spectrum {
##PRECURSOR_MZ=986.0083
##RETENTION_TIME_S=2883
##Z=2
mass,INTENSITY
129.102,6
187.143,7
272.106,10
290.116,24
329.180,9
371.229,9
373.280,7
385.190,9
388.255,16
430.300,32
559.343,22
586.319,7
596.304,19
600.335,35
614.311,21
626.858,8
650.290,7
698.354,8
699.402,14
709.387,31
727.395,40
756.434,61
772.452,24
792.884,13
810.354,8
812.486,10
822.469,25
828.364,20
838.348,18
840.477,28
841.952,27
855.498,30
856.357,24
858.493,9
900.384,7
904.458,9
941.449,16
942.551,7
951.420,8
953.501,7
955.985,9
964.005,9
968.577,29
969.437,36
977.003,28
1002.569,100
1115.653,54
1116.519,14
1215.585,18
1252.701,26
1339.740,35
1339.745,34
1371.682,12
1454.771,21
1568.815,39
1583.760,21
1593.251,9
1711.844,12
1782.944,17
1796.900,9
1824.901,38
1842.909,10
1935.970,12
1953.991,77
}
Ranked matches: {"GMTLNDSHIFVRPDQIK": "99%"}
Modified residues: none | Calculated mass: 1970.0044 Da | Precursor error: -1.2 ppm | Share of listed intensity explained: 54% | Bond coverage: 13 of 16 | Neutral mass: 1970.002 Da
Interpreted peaks:
| m/z | ion |
|---|---|
| 388.255 | y3 |
| 600.335 | y5 |
| 756.434 | y6 |
| 855.498 | y7 |
| 1002.569 | y8 |
| 1115.653 | y9 |
| 626.858 | y10++ |
| 1339.745 | y11 |
| 1454.771 | y12 |
| 1568.815 | y13 |
| 1782.944 | y15 |
| 290.116 | b3 |
| 856.357 | b8 |
| 969.437 | b9 |
| 1116.519 | b10 |
| 1215.585 | b11 |
| 1371.682 | b12 |
| 1583.760 | b14 |
| 1824.901 | b16 |
| 129.102 | y1-H2O |
| 371.229 | y3-NH3 |
| 272.106 | b3-H2O |
| 385.190 | b4-H2O |
| 838.348 | b8-H2O |
| 828.364 | a8 |
| 941.449 | a9 |
| 1796.900 | a16 |
| 977.003 | parent-H2O++ |
| 329.180 | internal TLN |

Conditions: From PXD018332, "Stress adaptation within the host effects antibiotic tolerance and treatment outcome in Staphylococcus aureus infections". Species of origin: Staphylococcus aureus. The protein sample was treated with trypsin for digestion. MS instrument: Q Exactive.